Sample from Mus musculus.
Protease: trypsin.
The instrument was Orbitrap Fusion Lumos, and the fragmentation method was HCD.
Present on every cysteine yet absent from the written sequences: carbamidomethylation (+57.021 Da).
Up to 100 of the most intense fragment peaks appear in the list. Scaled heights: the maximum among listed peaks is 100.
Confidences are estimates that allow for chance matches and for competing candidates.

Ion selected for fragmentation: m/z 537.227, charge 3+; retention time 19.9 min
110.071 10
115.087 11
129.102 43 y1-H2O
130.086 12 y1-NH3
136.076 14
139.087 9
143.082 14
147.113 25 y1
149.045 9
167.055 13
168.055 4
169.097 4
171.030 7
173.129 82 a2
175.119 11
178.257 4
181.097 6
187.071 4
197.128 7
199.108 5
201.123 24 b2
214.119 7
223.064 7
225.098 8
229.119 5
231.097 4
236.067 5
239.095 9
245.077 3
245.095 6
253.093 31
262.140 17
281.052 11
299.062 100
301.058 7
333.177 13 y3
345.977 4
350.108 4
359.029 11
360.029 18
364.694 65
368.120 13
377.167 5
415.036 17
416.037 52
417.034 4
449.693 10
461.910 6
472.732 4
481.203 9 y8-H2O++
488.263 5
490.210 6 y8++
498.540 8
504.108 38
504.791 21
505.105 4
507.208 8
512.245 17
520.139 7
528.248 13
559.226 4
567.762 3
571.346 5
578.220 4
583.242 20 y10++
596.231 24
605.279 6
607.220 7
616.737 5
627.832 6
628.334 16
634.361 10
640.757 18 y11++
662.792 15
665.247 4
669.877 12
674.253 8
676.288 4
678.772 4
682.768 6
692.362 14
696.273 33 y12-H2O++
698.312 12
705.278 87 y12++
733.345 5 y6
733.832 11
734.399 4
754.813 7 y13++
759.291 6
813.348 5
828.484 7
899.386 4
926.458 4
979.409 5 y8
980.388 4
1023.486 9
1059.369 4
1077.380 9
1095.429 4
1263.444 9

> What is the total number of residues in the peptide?
Length: 14 residues.

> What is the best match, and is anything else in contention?
  TVEDADMDREDGEK | near certain

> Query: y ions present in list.
y1, y3, y6, y8, y10, y11, y12 and y13.